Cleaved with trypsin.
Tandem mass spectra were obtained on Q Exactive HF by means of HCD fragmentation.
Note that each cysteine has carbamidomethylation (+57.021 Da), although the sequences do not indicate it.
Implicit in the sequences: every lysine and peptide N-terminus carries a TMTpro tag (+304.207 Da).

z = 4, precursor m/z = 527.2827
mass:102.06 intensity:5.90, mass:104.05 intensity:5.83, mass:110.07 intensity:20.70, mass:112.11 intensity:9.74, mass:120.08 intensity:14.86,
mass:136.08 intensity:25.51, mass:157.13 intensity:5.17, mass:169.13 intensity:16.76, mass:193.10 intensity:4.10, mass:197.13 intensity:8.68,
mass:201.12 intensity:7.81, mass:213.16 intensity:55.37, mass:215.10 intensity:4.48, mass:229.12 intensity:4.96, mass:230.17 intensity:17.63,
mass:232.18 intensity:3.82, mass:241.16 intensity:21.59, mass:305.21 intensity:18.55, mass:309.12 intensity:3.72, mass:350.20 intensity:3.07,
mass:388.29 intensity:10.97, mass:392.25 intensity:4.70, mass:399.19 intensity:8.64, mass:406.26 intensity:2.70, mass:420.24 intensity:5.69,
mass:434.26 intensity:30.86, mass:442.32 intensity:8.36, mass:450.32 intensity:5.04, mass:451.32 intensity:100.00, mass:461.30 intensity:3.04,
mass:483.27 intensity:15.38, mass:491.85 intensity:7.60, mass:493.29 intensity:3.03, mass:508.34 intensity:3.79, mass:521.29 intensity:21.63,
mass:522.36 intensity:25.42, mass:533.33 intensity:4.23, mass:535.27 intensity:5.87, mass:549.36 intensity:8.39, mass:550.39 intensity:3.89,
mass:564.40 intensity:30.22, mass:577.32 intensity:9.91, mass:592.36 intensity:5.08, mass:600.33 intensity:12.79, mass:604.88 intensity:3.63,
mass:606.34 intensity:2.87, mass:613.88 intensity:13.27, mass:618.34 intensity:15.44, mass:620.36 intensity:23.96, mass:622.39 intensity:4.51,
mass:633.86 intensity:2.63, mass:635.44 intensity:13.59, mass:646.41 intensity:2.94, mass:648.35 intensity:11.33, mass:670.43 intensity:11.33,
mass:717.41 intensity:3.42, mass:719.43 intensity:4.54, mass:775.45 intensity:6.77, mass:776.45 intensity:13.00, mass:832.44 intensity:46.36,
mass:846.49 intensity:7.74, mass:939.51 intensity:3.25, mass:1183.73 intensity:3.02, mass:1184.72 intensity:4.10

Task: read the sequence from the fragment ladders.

Precursor m/z 527.2827, charge 4+, neutral mass 2105.102 Da.

In the y series, reading runs from the C-terminus and begins at water plus a proton (19.018):
y1 451.32: +432.30 = K(+304.21)
y2 522.36: +71.04 = A
y3 635.44: +113.08 = L/I
From the final y ion to the full peptide (MH+): 1470.67 = a gap, left open

b ions, from the N-terminus, starting at a proton (1.007):
b1 392.25: +391.24 = S with the terminal +304.21
b2 521.29: +129.04 = E
b3 620.36: +99.07 = V
b4 719.43: +99.07 = V
b5 776.45: +57.02 = G
b6 939.51: +163.06 = Y

The complement of y 635.44 lies 532.17 from b 939.51: a gap, left open

Reading, N- to C-terminus: SEVVGY{532.17}LAK (unresolved stretches are given as masses). L stands for leucine or isoleucine, which have the same mass.

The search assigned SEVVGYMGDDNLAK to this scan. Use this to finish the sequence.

Gap 532.17 -> MGDDN (532.159)
Peptide mass: 2105.096 Da (calculated).

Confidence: confident
Matched peaks: immonium E 102.06, immonium M 104.05, immonium Y 136.08, cleaved tag 305.21, b_1 392.25, y_1 451.32, a_2 493.29, b_2 521.29, y_2 522.36, a_3 592.36, b_3 620.36, y_3 635.44, b_4 719.43, b_5 776.45, b_6 939.51